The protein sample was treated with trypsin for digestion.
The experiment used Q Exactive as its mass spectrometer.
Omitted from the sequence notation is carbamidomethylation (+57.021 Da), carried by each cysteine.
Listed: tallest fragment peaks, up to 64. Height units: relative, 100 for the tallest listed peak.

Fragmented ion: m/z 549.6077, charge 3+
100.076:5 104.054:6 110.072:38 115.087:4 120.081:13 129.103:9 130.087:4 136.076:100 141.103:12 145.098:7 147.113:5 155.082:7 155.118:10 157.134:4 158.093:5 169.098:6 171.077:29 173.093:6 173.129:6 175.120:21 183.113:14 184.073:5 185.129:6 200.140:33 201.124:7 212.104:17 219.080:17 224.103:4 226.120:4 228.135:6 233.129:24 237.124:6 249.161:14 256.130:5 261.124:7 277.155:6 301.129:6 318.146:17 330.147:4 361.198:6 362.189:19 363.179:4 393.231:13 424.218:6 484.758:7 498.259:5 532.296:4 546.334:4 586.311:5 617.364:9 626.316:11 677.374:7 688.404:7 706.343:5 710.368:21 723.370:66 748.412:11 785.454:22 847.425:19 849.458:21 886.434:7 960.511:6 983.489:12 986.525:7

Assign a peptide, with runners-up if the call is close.
ATYLAGSPYPGAHWR - very high, 99%

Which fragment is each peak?
imm Y	136.08
y(6)+	723.37
imm H	110.07
int PY-CO	233.13
y(1)+	175.12
y(6)++	362.19
b(3)-H2O+	318.15
int YL-CO	249.16
y(8)+	983.49
y(5)+	626.32
y(7)+	886.43
a(2)+	145.10
int PY	261.12
b(2)-H2O+	155.08
int LA	185.13
int YL	277.16
y(2)+	361.20
b(2)+	173.09
y(1)-NH3+	158.09
y(6)-NH3+	706.34
y(3)+	498.26
int PGAH	363.18
int LA-CO	157.13
int PGA	226.12

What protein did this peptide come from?
Small ribosomal subunit protein mS42 (rsm26, Q7S2H6), residues 189 to 203.

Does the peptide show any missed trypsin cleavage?
Missed sites: 0.

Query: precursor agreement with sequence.
Calculation gives m/z 549.6073, hence an error of +0.7 ppm.